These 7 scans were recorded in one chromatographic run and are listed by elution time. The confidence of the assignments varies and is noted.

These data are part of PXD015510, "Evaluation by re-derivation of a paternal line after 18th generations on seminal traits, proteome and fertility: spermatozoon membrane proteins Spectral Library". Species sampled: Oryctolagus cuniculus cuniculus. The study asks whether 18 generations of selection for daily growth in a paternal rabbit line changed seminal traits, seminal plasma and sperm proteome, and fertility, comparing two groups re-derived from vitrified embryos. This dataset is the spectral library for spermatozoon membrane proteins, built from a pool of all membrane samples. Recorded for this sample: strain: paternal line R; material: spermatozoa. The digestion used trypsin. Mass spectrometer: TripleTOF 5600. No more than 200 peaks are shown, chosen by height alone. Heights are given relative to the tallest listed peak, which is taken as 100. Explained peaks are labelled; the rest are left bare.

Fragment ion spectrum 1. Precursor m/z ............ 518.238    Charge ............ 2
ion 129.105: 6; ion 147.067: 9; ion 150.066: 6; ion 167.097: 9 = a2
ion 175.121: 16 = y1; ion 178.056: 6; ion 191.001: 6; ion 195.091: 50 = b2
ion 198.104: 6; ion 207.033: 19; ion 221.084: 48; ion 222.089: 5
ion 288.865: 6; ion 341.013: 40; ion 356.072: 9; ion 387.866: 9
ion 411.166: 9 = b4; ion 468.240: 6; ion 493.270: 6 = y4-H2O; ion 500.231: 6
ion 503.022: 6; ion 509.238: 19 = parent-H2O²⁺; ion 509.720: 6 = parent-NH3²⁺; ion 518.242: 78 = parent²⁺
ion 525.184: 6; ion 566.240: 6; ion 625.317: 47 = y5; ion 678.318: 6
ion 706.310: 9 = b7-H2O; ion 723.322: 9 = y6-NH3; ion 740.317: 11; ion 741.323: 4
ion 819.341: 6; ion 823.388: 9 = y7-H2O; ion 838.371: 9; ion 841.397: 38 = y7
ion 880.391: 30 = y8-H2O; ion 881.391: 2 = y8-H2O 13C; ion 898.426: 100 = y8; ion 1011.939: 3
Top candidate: HGTDNQAHR
Conf.: 0.75

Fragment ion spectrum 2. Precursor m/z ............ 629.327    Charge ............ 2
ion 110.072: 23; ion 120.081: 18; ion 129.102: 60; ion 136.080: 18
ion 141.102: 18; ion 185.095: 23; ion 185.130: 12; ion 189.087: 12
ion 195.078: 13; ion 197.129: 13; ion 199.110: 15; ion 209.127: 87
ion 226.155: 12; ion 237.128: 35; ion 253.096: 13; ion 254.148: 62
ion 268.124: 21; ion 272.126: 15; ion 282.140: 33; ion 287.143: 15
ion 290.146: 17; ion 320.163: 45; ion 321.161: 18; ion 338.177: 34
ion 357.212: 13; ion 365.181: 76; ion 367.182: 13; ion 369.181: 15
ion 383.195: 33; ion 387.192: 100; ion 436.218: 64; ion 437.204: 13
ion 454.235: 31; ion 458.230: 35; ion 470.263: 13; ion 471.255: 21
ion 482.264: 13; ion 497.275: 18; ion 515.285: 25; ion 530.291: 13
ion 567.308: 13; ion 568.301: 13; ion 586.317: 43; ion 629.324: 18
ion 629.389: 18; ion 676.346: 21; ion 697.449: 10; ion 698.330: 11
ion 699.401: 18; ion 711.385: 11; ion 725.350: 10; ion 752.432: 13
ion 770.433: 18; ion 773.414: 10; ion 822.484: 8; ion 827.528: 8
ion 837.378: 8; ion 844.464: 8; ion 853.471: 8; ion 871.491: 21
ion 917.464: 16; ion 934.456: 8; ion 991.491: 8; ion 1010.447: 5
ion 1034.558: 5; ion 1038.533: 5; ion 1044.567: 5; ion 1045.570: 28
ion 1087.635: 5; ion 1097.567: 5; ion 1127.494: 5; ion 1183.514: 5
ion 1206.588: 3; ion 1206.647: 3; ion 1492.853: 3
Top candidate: no peptide assigned

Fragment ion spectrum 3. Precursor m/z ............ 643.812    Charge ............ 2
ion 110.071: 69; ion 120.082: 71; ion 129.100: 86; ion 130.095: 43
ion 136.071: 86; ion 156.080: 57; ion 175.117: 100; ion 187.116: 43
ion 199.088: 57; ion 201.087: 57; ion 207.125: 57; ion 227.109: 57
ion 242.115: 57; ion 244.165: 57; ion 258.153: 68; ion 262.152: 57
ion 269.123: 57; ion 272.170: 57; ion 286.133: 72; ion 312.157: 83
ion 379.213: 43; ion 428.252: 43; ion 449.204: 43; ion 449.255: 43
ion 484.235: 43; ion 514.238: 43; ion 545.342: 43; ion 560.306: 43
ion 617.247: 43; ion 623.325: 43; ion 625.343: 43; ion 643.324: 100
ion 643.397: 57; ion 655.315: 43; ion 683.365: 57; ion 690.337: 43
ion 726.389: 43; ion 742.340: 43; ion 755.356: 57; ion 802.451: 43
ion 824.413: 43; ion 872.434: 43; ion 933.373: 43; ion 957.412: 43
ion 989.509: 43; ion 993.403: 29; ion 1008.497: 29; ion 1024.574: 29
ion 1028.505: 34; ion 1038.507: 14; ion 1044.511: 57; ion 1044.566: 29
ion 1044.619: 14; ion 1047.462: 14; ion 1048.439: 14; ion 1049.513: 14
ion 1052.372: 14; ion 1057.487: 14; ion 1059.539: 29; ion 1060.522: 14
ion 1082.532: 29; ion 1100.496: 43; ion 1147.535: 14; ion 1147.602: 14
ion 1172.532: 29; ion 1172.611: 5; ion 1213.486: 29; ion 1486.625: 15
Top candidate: no confident match

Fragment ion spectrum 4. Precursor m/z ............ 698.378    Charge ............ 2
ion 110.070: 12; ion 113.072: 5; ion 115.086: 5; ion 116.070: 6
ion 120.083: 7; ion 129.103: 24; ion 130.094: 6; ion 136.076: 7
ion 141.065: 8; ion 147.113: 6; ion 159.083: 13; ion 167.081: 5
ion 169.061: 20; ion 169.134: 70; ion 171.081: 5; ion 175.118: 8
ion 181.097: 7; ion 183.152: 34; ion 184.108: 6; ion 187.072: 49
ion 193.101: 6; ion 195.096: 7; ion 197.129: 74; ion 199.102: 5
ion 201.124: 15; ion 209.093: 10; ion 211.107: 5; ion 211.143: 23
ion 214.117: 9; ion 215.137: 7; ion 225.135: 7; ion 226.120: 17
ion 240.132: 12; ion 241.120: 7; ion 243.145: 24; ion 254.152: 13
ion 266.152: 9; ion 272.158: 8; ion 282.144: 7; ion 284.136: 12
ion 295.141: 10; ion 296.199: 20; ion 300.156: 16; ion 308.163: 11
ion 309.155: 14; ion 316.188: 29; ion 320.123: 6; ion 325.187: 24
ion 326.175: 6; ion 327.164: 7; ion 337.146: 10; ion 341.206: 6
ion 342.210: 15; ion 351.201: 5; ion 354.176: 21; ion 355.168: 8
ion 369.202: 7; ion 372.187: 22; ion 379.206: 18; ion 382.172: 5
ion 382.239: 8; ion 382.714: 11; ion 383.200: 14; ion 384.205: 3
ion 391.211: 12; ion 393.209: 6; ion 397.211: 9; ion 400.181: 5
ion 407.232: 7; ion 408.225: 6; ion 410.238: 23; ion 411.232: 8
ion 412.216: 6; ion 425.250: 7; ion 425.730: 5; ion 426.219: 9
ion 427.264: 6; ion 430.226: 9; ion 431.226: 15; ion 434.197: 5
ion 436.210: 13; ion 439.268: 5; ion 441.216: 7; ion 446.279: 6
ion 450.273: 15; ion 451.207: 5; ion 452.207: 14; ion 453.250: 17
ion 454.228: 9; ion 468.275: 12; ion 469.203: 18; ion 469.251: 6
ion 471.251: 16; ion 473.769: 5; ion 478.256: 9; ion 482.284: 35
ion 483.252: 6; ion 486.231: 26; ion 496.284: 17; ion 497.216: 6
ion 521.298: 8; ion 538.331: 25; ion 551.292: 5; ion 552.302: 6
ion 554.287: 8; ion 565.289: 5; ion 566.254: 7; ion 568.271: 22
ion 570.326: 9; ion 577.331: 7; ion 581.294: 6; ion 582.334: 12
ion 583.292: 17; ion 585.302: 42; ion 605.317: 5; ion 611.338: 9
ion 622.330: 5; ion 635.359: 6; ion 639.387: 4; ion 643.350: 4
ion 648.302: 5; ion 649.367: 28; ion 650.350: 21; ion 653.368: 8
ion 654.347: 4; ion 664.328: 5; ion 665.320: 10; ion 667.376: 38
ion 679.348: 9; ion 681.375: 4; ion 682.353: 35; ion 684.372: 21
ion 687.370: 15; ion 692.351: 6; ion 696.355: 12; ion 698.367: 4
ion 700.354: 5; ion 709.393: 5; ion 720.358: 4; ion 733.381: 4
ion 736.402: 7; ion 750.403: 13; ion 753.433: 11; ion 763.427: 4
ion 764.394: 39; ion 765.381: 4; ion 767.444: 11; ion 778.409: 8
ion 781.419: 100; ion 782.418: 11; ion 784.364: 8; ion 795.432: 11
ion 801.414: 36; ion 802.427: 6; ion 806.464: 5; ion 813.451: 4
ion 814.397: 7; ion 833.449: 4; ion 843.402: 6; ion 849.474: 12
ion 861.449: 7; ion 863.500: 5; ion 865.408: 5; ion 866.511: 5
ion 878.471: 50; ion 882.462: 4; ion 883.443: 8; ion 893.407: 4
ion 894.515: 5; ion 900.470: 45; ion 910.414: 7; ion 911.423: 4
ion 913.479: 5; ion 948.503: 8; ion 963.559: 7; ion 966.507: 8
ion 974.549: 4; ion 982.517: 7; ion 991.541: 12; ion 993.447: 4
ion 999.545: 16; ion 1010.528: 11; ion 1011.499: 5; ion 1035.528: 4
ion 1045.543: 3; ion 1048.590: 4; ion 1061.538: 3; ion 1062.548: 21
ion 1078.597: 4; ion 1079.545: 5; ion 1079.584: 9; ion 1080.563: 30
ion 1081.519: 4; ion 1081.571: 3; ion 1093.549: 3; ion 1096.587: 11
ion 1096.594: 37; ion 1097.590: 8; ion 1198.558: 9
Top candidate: unknown

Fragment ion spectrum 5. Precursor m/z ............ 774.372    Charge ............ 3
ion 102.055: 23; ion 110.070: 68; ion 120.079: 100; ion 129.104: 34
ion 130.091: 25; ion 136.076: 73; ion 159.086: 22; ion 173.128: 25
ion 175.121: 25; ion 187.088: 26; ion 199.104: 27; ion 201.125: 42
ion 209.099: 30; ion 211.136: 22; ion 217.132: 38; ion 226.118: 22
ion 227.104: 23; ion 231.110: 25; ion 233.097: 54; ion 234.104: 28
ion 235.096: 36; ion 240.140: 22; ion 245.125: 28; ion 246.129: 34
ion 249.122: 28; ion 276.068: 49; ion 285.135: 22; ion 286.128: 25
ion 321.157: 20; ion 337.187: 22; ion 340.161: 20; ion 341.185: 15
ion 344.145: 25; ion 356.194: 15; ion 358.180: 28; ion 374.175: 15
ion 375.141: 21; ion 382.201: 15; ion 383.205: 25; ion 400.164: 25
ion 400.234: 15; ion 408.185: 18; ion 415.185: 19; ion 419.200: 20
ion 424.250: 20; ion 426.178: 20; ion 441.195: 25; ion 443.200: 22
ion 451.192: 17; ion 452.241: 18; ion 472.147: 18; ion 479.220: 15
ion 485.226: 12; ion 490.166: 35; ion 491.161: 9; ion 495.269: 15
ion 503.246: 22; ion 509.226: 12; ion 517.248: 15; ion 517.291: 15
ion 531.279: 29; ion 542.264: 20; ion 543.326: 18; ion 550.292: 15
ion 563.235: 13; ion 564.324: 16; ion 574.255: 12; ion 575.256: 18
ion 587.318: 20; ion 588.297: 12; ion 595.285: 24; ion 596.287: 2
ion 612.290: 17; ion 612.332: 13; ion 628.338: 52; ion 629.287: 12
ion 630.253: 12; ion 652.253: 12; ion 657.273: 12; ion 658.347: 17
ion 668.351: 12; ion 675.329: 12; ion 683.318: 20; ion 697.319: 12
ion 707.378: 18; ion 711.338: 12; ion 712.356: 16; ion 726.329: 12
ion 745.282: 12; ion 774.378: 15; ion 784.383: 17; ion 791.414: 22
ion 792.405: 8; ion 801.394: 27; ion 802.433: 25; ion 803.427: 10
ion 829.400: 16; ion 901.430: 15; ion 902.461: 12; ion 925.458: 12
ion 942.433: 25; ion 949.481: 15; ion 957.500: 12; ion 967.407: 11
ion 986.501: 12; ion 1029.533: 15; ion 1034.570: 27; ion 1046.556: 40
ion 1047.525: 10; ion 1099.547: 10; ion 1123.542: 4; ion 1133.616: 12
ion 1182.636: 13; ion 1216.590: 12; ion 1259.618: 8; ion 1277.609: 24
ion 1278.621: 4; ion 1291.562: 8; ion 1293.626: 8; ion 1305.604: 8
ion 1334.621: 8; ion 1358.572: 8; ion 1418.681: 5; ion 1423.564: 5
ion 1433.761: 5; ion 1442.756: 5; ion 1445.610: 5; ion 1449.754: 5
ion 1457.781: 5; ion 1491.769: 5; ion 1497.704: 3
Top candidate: unassigned

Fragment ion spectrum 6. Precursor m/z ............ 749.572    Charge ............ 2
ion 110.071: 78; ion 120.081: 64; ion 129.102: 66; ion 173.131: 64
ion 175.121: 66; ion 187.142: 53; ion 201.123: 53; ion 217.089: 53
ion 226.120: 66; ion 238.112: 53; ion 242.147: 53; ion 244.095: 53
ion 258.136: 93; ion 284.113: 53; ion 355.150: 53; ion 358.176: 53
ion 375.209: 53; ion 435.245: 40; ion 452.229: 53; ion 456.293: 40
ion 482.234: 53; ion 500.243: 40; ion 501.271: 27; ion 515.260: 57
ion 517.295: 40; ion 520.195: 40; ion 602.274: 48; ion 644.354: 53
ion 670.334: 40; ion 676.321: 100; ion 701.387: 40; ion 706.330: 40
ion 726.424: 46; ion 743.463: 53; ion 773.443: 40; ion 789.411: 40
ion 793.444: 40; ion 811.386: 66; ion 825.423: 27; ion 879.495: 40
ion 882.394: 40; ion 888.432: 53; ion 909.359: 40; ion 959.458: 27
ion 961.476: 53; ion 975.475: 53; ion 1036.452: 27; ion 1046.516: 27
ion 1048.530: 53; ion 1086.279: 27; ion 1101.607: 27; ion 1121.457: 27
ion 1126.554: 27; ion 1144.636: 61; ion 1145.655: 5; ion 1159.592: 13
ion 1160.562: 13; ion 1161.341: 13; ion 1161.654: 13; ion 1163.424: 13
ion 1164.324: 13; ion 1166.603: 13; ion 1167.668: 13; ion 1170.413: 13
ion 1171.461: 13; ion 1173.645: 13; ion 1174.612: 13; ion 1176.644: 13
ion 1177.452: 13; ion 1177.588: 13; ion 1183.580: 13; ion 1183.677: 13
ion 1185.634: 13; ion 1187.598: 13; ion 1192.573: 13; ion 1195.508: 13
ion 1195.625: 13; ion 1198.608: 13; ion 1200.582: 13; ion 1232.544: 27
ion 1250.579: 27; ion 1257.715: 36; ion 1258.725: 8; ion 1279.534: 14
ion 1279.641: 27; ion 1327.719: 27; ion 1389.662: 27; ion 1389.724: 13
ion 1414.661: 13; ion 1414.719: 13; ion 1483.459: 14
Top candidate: unassigned

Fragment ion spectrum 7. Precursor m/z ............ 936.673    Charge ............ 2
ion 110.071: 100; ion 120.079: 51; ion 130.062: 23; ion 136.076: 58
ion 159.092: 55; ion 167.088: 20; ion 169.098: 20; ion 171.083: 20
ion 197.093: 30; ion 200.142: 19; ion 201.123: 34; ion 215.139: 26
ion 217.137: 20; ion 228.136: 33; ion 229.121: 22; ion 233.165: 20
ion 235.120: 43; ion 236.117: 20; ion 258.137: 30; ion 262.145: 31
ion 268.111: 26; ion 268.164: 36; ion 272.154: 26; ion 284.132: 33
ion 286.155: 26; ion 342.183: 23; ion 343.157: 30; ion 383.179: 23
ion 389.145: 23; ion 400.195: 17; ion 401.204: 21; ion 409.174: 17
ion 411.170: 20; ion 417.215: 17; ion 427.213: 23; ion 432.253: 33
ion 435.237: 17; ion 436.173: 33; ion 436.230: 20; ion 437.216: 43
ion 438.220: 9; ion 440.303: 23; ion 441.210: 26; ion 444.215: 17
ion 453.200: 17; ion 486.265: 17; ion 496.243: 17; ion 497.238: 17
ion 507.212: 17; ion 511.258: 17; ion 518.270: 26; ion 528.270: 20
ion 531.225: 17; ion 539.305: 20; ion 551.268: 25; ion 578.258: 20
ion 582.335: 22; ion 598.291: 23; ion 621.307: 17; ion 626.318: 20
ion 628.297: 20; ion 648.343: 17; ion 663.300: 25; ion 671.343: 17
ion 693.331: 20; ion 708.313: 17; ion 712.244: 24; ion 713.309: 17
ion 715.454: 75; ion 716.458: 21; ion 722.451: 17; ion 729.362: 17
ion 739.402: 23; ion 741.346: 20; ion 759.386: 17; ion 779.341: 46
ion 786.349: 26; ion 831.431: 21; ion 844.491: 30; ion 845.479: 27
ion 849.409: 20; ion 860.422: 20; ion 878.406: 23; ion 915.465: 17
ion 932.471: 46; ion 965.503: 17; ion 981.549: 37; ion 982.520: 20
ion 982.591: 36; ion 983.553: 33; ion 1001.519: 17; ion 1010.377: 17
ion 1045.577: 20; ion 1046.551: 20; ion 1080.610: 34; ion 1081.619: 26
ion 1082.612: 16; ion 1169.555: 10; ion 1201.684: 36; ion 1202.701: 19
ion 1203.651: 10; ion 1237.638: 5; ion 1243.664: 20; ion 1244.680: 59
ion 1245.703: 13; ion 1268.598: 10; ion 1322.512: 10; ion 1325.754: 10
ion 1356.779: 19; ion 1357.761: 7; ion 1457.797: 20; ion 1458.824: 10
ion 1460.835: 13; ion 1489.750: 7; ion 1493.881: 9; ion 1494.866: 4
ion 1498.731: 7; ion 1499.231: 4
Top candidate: no peptide assigned